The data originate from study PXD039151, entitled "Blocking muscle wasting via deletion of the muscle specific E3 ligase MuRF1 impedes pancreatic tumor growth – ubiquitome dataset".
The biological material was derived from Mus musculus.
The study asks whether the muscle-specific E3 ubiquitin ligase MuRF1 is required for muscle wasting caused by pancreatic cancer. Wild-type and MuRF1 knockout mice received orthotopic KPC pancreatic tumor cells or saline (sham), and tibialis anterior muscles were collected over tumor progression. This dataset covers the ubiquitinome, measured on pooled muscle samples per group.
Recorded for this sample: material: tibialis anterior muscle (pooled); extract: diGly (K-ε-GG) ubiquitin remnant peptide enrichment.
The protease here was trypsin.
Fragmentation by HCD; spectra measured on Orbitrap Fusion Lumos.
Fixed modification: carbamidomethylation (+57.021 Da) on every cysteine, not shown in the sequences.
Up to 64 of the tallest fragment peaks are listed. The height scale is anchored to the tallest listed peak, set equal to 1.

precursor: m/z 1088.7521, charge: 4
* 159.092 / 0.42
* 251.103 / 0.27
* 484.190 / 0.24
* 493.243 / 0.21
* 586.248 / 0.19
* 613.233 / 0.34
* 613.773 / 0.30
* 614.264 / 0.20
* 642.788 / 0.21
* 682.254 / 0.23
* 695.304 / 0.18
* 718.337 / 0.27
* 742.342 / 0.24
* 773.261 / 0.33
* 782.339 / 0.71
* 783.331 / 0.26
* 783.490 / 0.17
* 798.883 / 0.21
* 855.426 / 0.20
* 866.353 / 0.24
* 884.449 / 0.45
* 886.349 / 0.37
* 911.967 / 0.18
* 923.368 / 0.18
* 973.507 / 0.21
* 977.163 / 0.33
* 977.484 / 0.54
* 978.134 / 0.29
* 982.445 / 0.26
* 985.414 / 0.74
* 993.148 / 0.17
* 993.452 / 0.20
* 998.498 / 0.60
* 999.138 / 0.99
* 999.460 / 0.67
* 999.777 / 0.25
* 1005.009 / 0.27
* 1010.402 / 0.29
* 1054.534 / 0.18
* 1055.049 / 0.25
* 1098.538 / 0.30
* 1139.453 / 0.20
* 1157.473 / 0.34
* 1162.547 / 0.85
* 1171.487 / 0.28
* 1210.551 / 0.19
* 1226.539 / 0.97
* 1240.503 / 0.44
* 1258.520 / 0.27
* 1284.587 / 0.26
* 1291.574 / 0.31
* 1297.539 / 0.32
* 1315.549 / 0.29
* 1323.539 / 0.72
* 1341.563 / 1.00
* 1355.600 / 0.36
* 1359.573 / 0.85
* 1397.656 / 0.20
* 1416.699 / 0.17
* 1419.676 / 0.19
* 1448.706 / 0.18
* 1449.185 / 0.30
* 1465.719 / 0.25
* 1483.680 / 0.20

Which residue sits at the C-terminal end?
K, lysine.

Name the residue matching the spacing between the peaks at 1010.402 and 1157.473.
The peaks are 147.071 apart, matching phenylalanine (F) with residue mass 147.068.

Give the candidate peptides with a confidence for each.
DYWTYHGSFTTPPCEECIVWLLLKEPM(ox)TVSSDQM(ox)AK
Confidence: high

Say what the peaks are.
y4	493.243
y6	695.304
y7	782.339
y9	982.445
y11	1226.539
y11^2	613.773
y12	1355.600
y13	1483.680
y13^2	742.342
y14^2	798.883
y15^2	855.426
y16^2	911.967
y17^2	1005.009
y18^2	1054.534
y24^2	1448.706
b6	866.353
b7	923.368
b8	1010.402
b9	1157.473
b10	1258.520
b11	1359.573
y7-64	718.337
y11-64	1162.547
y13-64	1419.676
b9-18	1139.453
b10-18	1240.503
b11-18	1341.563
a2	251.103
int. PPCE	484.190
int. PPCEE	613.233
int. YWTY	614.264
int. PPCEEC	773.261
imm(W)	159.092

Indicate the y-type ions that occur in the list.
y4, y6, y7, y9, y11, y12, y13, y14, y15, y16, y17, y18 and y24.

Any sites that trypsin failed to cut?
Cleavage was missed after K24, for a total of 1.